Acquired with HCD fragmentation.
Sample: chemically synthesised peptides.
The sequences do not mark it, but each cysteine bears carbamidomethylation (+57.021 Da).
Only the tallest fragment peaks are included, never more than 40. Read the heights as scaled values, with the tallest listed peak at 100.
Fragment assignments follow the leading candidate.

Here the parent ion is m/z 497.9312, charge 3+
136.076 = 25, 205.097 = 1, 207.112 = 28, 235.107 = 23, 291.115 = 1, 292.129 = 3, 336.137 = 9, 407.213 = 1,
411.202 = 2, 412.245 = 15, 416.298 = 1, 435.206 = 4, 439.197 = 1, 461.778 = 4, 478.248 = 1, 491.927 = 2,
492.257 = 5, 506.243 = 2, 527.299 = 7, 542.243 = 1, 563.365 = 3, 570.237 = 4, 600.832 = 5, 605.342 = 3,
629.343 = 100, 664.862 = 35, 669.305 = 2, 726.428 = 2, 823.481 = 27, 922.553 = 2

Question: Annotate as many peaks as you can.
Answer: immonium Y = 136.076 | GF internal = 205.097 | a2+ = 207.112 | b2+ = 235.107 | b3+ = 292.129 | GFM internal = 336.137 | a4+ = 411.202 | y6++ = 412.245 | y3+ = 416.298 | GFMV internal = 435.206 | b4+ = 439.197 | y7++ = 461.778 | parent-H2O+++ = 491.927 | parent-NH3+++ = 492.257 | y8++ = 527.299 | a5+ = 542.243 | y4+ = 563.365 | b5+ = 570.237 | y9++ = 600.832 | y10++ = 629.343 | y11++ = 664.862 | b6+ = 669.305 | y5+ = 726.428 | y6+ = 823.481 | y7+ = 922.553

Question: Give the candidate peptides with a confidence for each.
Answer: YAGFMVPYFLRK [0.99]

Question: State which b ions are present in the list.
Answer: b2, b3, b4, b5 and b6.

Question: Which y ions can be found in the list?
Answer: y3, y4, y5, y6, y7, y8, y9, y10 and y11.

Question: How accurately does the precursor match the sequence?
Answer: Calculated m/z: 497.9321; error: -1.8 ppm.

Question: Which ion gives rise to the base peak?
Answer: That peak, m/z 629.343, is y10++: the last 10 residues (GFMVPYFLRK), charge 2+.